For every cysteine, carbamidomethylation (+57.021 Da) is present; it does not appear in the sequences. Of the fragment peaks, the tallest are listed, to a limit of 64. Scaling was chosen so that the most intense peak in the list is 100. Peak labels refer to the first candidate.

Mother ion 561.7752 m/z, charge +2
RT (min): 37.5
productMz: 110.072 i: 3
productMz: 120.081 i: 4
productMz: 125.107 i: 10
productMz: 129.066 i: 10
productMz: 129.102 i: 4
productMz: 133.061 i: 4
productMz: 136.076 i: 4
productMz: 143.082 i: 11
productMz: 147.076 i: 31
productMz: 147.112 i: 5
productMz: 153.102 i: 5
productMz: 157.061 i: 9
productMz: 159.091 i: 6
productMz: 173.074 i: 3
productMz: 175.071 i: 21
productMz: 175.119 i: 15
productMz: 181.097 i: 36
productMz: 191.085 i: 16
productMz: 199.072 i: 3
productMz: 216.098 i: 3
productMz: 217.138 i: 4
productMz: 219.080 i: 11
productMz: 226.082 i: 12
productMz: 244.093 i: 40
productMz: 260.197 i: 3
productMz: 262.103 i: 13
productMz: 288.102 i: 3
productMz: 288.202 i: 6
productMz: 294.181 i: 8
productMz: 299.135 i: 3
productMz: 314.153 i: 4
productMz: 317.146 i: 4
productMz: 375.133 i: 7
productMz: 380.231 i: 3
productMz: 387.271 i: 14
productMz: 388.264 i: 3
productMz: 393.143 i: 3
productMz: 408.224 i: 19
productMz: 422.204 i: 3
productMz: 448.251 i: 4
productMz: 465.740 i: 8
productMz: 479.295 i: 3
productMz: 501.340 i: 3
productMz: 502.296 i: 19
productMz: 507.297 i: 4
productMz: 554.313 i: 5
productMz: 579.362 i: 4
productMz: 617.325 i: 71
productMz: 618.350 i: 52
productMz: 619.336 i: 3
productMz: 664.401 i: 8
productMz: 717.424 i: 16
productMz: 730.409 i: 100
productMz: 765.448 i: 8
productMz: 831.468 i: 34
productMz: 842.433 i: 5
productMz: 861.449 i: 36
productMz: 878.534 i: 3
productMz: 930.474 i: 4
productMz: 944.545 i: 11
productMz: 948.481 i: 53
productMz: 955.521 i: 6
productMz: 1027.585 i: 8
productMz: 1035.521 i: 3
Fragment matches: 175.119 y1, 288.202 y2, 387.271 y3, 502.296 y4, 617.325 y5, 730.409 y6, 861.449 y7, 948.481 y8, 1035.521 y9, 175.071 b2, 262.103 b3, 393.143 b4, 930.474 y8-H2O, 465.740 y8-H2O 2+, 157.061 b2-H2O, 244.093 b3-H2O, 375.133 b4-H2O, 147.076 a2, 191.085 internal-SM-CO, 219.080 internal-SM
Assignment: SSSMLDDVIR [very high]
Elemental formula: C45H79N13O18S
Cleavages seen: 9 of 9
Likely co-fragmented peptide: ENLTYLQLK, charge 2, m/z 561.31; its peaks: 147.112 y1, 260.197 y2, 501.340 y4, 664.401 y5, 765.448 y6, 878.534 y7

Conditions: The sample was prepared from Scophthalmus maximus. Proteolysis was carried out with trypsin. The peptide ions were fragmented by HCD; the mass spectrometer was Q Exactive HF.